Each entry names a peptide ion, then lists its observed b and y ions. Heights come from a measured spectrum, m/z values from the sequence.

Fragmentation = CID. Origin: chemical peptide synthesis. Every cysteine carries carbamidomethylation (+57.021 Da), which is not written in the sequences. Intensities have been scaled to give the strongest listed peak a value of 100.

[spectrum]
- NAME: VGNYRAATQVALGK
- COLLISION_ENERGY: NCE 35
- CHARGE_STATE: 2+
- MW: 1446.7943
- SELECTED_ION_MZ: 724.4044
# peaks
1244.675; 100% <b12>
1131.591; 96% <b11>
1060.553; 57% <b10>
589.338; 50% <y11²⁺>
961.485; 44% <b9>
1301.696; 38% <b13>
317.218; 32% <y3>
388.255; 30% <y4>
481.246; 28% <b9²⁺>
507.806; 23% <y10²⁺>
566.299; 23% <b11²⁺>
530.780; 21% <b10²⁺>
417.217; 21% <b8²⁺>
487.324; 19% <y5>
590.305; 17% <b5>
858.504; 15% <y9>
732.379; 14% <b7>
622.841; 13% <b12²⁺>
674.870; 12% <y13²⁺>
833.426; 11% <b8>
651.352; 11% <b13²⁺>
1177.669; 11% <y11>
661.342; 11% <b6>
787.467; 9% <y8>
615.382; 8% <y6>
1014.605; 6% <y10>
646.359; 5% <y12²⁺>
204.134; 4% <y2>
271.140; 2% <b3>
434.203; 2% <b4>
394.237; 2% <y8²⁺>
1291.712; 1% <y12>

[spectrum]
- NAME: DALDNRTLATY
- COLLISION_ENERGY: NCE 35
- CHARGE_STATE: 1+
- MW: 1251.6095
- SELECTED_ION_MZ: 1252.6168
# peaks
838.442; 100% <y7>
1137.590; 83% <y10>
1071.543; 5% <b10>
953.469; 4% <y8>
685.326; 4% <b6>
970.495; 3% <b9>
724.399; 2% <y6>
786.374; 2% <b7>
899.458; 2% <b8>
1066.553; 1% <y9>
568.298; 1% <y5>
529.225; 1% <b5>
467.250; 1% <y4>
415.182; 1% <b4>
354.166; 1% <y3>

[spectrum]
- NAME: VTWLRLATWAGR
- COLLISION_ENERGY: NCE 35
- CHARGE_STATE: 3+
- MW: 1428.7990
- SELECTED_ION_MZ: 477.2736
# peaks
615.349; 100% <y10²⁺>
471.282; 54% <b8²⁺>
465.767; 30% <y8²⁺>
201.123; 28% <b2>
420.758; 27% <b7²⁺>
590.305; 27% <y5>
665.873; 22% <y11²⁺>
522.309; 18% <y9²⁺>
489.257; 14% <y4>
303.178; 11% <y3>
656.388; 8% <b5>
564.322; 6% <b9²⁺>
295.656; 6% <y5²⁺>
385.240; 4% <b6²⁺>
840.509; 4% <b7>
232.140; 3% <y2>
245.132; 3% <y4²⁺>
387.203; 3% <b3>
599.840; 3% <b10²⁺>
661.342; 2% <y6>
500.287; 2% <b4>
328.698; 2% <b5²⁺>
941.557; 2% <b8>
769.472; 2% <b6>
774.426; 1% <y7>
331.174; 1% <y6²⁺>
175.119; 1% <y1>
628.351; 1% <b11²⁺>
152.092; 1% <y3²⁺>

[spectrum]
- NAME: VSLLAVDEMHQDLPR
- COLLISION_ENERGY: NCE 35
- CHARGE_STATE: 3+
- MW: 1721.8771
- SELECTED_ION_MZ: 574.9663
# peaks
655.812; 100% <y11²⁺>
712.354; 59% <y12²⁺>
768.896; 58% <y13²⁺>
620.293; 52% <y10²⁺>
513.245; 34% <y8²⁺>
812.412; 21% <y14²⁺>
385.256; 12% <y3>
484.313; 11% <b5>
413.276; 10% <b4>
383.204; 7% <y6²⁺>
300.192; 6% <b3>
448.724; 4% <y7²⁺>
175.119; 3% <y1>
187.108; 3% <b2>
500.283; 3% <y4>
272.172; 3% <y2>
548.279; 2% <b10²⁺>
628.341; 2% <y5>
583.381; 2% <b6>
698.408; 2% <b7>
669.822; 2% <b12²⁺>
765.400; 2% <y6>
726.364; 1% <b13²⁺>
827.451; 1% <b8>
612.308; 1% <b11²⁺>
774.890; 1% <b14²⁺>
958.491; 1% <b9>
1025.483; 1% <y8>
896.441; 1% <y7>
1239.579; 1% <y10>
1095.550; 1% <b10>
193.132; 1% <y3²⁺>

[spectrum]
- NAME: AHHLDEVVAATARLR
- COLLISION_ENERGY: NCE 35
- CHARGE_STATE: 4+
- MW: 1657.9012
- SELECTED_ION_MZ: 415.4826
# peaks
429.269; 100% <y8²⁺>
379.735; 67% <y7²⁺>
478.804; 34% <y9²⁺>
401.696; 32% <b7²⁺>
287.640; 29% <b5²⁺>
543.325; 28% <y10²⁺>
352.162; 18% <b6²⁺>
344.217; 18% <y6²⁺>
703.316; 13% <b6>
451.230; 12% <b8²⁺>
286.515; 10% <y8³⁺>
802.384; 9% <b7>
600.838; 7% <y11²⁺>
529.962; 5% <y14³⁺>
346.162; 5% <b3>
486.749; 4% <b9²⁺>
484.276; 4% <y13³⁺>
574.273; 4% <b5>
319.538; 3% <y9³⁺>
459.246; 2% <b4>
308.698; 2% <y5²⁺>
400.895; 2% <y11³⁺>
175.119; 2% <y1>
438.589; 2% <y12³⁺>
348.514; 2% <b10³⁺>
522.267; 1% <b10²⁺>
209.103; 1% <b2>
362.552; 1% <y10³⁺>
230.127; 1% <b4²⁺>
657.380; 1% <y12²⁺>
515.341; 1% <y4>
457.909; 1% <b13³⁺>
495.604; 1% <b14³⁺>
253.493; 1% <y7³⁺>
405.875; 1% <b12³⁺>
616.389; 1% <y5>
687.426; 1% <y6>
192.096; 1% <b5³⁺>
444.304; 1% <y3>
258.174; 1% <y4²⁺>
382.196; 1% <b11³⁺>
172.452; 1% <y4³⁺>
901.453; 1% <b8>
686.360; 1% <b13²⁺>
268.133; 1% <b7³⁺>
758.463; 1% <y7>
324.835; 1% <b9³⁺>
301.156; 1% <b8³⁺>
173.585; 1% <b3²⁺>
725.910; 1% <y13²⁺>
742.902; 1% <b14²⁺>
235.110; 1% <b6³⁺>
206.134; 1% <y5³⁺>
857.532; 1% <y8>
153.754; 1% <b4³⁺>

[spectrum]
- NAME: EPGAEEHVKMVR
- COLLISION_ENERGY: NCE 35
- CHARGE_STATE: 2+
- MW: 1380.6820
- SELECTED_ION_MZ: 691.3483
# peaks
626.827; 100% <y11²⁺>
578.301; 51% <y10²⁺>
533.323; 17% <y4>
898.493; 12% <y7>
769.450; 11% <y6>
405.228; 10% <y3>
632.391; 8% <y5>
1027.535; 5% <y8>
227.103; 5% <b2>
613.246; 5% <b6>
1207.578; 4% <b11>
449.750; 4% <y7²⁺>
514.271; 4% <y8²⁺>
849.374; 4% <b8>
549.790; 3% <y9²⁺>
274.187; 2% <y2>
604.292; 2% <b11²⁺>
1252.647; 2% <y11>
977.469; 2% <b9>
750.305; 2% <b7>
1155.594; 2% <y10>
385.229; 2% <y6²⁺>
355.161; 1% <b4>
484.204; 1% <b5>
489.238; 1% <b9²⁺>
1108.509; 1% <b10>
1098.572; 1% <y9>
284.124; 1% <b3>
425.190; 1% <b8²⁺>

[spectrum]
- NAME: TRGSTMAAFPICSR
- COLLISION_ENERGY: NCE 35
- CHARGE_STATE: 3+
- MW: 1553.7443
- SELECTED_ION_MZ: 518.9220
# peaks
632.318; 100% <y5>
462.224; 89% <b9²⁺>
316.663; 44% <y5²⁺>
776.372; 22% <b8>
388.690; 17% <b8²⁺>
390.197; 15% <y6²⁺>
923.440; 15% <b9>
779.387; 11% <y6>
510.750; 10% <b10²⁺>
634.298; 8% <b6>
535.266; 6% <y4>
422.182; 5% <y3>
705.335; 5% <b7>
647.308; 4% <b12²⁺>
425.716; 3% <y7²⁺>
461.234; 3% <y8²⁺>
503.257; 3% <b5>
353.171; 2% <b7²⁺>
567.292; 2% <b11²⁺>
317.652; 2% <b6²⁺>
850.424; 2% <y7>
175.119; 1% <y1>
262.151; 1% <y2>
315.178; 1% <b3>
620.794; 1% <y11²⁺>
727.356; 1% <y13²⁺>
649.305; 1% <y12²⁺>
258.156; 1% <b2>
577.278; 1% <y10²⁺>
921.461; 1% <y8>
158.092; 1% <b3²⁺>
402.210; 1% <b4>
252.132; 1% <b5²⁺>